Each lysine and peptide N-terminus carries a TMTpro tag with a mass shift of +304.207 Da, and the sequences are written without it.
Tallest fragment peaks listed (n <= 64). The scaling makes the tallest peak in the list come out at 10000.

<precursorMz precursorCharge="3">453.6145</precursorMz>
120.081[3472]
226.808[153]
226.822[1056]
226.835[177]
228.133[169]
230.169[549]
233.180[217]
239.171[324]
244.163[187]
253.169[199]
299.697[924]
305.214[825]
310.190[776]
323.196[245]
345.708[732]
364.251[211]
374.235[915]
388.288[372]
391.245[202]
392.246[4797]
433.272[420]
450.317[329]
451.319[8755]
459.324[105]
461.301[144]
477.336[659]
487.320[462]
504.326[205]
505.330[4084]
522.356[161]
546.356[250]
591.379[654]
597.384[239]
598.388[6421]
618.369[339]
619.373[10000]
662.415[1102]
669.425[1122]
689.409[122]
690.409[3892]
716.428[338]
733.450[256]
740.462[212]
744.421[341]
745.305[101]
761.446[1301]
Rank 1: SINAAFK
Est. probability: 0.99
Alternatives: none
Modified residues: only the fixed ones
Formula: C50[13C]14H105N11[15N]4O16
Monoisotopic mass: 1357.8215 Da
Precursor mass error: +0.1 ppm
Backbone bonds with an ion: 6 of 6
Neutral mass: 1357.822 Da
Stretches of unproven order: none
Labelled peaks: 451.319 = y1 | 598.388 = y2 | 299.697 = y2²⁺ | 669.425 = y3 | 740.462 = y4 | 392.246 = b1 | 505.330 = b2 | 619.373 = b3 | 690.409 = b4 | 761.446 = b5 | 487.320 = b2-H2O | 744.421 = b5-NH3 | 364.251 = a1 | 477.336 = a2 | 591.379 = a3 | 662.415 = a4 | 733.450 = a5 | 228.133 = int. IN | 120.081 = imm(F) | 305.214 = intact tag

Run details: The sample was digested using trypsin. For these measurements the instrument was Orbitrap Fusion Lumos.